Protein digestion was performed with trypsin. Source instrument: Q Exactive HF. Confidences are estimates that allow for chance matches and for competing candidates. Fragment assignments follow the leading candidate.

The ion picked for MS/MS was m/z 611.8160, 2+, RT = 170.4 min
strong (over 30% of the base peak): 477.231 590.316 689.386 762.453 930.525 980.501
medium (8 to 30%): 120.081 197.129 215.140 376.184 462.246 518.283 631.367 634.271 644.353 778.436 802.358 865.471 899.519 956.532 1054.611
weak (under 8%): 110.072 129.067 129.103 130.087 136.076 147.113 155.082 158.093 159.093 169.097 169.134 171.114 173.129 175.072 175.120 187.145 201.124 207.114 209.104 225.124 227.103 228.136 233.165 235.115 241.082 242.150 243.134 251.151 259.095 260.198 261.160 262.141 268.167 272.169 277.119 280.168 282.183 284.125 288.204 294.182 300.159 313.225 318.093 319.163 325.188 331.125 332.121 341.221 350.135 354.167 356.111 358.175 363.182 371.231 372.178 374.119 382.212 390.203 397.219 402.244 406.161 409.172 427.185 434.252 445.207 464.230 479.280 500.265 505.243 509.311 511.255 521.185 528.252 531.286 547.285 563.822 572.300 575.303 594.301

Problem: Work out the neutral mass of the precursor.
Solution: Mass (neutral) 1221.617 Da, computed as (m/z − 1.00728) × 2.

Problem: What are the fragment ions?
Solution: 147.113 y1 +K; 260.198 y2 +I; 518.283 y4 +EE; 631.367 y5 +L; 778.436 y6 +F; 865.471 y7 +S; 980.501 y8 +D; 243.134 b2 +EI; 129.103 y1-H2O; 130.087 y1-NH3; 371.231 y3-H2O; 225.124 b2-H2O; 427.185 b4-H2O; 215.140 a2; 350.135 int(DSF); 354.167 int(LEE-H2O); 372.178 int(LEE); 390.203 int(FLE); 120.081 F immonium

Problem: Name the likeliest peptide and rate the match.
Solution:
- EIDSFLEEIK [very high]

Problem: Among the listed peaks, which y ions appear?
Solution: y1, y2, y4, y5, y6, y7 and y8.

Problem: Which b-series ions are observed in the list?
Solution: b2.

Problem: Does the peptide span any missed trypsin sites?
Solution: The peptide contains none.

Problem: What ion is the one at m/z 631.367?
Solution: Identity of m/z 631.367: y5 - the last 5 residues (LEEIK), charge 1+.